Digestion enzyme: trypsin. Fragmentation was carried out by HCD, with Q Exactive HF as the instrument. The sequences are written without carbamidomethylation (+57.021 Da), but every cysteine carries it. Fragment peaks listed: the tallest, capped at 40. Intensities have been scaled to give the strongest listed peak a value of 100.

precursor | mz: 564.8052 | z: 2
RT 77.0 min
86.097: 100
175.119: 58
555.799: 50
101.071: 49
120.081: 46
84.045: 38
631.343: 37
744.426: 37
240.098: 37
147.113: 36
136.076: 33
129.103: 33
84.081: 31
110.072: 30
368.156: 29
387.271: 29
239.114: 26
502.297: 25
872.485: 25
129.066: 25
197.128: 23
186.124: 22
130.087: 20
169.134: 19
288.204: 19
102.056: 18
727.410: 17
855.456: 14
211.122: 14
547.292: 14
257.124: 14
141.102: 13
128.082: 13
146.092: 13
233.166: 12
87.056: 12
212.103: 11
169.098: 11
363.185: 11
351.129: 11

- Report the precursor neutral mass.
  1127.596 Da, found by subtracting 1.00728 from the m/z and multiplying the difference by 2.

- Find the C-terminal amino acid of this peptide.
  Residue: arginine (R).

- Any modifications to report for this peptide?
  Modifications to report: none.

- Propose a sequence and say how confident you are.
  1. QQQLEDVLR - 0.99

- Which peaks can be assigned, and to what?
  86.097 -> imm L/I, 175.119 -> y1, 555.799 -> p-H2O^2, 101.071 -> a1, 84.045 -> imm E-H2O, 631.343 -> y5, 744.426 -> y6, 240.098 -> b2-NH3, 368.156 -> b3-NH3, 387.271 -> y3, 239.114 -> b2-H2O, 502.297 -> y4, 872.485 -> y7, 288.204 -> y2, 102.056 -> imm E, 855.456 -> y7-NH3, 257.124 -> b2

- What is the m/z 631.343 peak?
  The peak at m/z 631.343 comes from y5, that is, the last 5 residues (EDVLR), charge 1+.

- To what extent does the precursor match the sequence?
  The m/z calculates to 564.8040, so the error is +2.1 ppm.

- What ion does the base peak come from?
  mz=86.097; ion=imm L/I; description=the immonium ion of leucine or isoleucine